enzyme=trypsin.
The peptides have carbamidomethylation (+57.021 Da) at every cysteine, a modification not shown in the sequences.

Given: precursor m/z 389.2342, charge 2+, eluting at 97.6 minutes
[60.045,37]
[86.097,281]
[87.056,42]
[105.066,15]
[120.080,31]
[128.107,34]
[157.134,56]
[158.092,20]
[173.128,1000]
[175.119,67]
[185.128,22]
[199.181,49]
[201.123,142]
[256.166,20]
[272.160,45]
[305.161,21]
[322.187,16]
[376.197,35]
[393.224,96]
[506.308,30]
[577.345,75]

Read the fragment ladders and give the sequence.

Precursor m/z 389.2342 at 2+ works out to 776.454 Da neutral mass.

The y series goes from the C-terminus, and its starting value is water plus a proton (19.018):
y1 175.119: +156.101 = R
y2 322.187: +147.068 = F
y3 393.224: +71.037 = A
y4 506.308: +113.084 = L/I
y5 577.345: +71.037 = A
The gap from the last y ion to the whole peptide (MH+) is 200.12, which corresponds to perhaps L/I + S, or T + V (order unknown)

From a start of one proton (1.007), the b ions read from the N-terminal end:
b2 201.123: +200.116 = perhaps L/I + S, or T + V (order unknown)
b3 272.160: +71.037 = A

So far the sequence reads [200.116 Da]ALAFR, with masses in place of the unread parts. Read L as L or I.

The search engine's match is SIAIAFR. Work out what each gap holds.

Gap 200.116 -> SI (200.116)
The peptide's calculated mass is 776.454 Da.

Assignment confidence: very strong, 99%
Peak identities:
175.119 → y1
322.187 → y2
393.224 → y3
506.308 → y4
577.345 → y5
201.123 → b2
272.160 → b3
158.092 → y1-NH3
305.161 → y2-NH3
376.197 → y3-NH3
60.045 → a1
173.128 → a2
157.134 → IA-CO internal
185.128 → IA internal
256.166 → AIA internal
86.097 → imm. L/I
120.080 → imm. F